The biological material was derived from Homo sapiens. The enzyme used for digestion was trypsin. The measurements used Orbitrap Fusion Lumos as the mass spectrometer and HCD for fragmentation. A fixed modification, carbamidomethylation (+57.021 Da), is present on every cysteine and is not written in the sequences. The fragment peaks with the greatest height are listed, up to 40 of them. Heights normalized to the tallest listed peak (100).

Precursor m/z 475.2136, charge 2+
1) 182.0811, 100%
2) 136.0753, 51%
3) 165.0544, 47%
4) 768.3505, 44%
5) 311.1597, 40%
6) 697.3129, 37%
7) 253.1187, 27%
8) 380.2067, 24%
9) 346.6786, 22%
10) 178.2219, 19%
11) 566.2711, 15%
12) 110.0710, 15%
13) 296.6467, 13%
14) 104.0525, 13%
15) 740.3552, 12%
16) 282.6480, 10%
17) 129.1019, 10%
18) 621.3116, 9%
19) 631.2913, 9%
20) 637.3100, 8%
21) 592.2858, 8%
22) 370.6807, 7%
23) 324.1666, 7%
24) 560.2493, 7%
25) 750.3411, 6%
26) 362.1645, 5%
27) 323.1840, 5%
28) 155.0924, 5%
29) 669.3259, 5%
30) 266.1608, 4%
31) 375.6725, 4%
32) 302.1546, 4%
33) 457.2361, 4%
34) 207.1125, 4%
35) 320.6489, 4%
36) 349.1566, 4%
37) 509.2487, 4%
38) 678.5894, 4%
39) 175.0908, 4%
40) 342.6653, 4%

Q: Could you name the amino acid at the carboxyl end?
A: Y, tyrosine.

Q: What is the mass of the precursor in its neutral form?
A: 948.413 Da; that is (m/z − 1.00728) times 2.

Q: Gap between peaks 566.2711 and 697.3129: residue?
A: Observed difference: 131.0418. Matching residue: methionine (M). Residue mass: 131.0405.

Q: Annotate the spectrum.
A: y1 +Y (182.0811); y2 +A (253.1187); b2 +HK(+114.04) (380.2067); b4 +GE (566.2711); b5 +M (697.3129); b5^2 (349.1566); b6 +A (768.3505); b6-18 (750.3411); b6-18^2 (375.6725); a6 (740.3552); K(+114.04)GEM internal (560.2493); Imm-M (104.0525); Imm-H (110.0710); Imm-Y (136.0753)

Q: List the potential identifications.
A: HK(+114.04)GEMAY
Probability correct: 95%

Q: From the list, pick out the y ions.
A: y1 and y2.

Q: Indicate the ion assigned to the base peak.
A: The signal at m/z 182.0811 corresponds to y1, namely the last residue (Y), charge 1+.

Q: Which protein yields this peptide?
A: E3 ubiquitin-protein ligase RNF213 (RNF213, Q63HN8), residues 3686 to 3692.

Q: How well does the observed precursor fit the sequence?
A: Referenced to the computed m/z of 475.2135, the error is +0.3 ppm.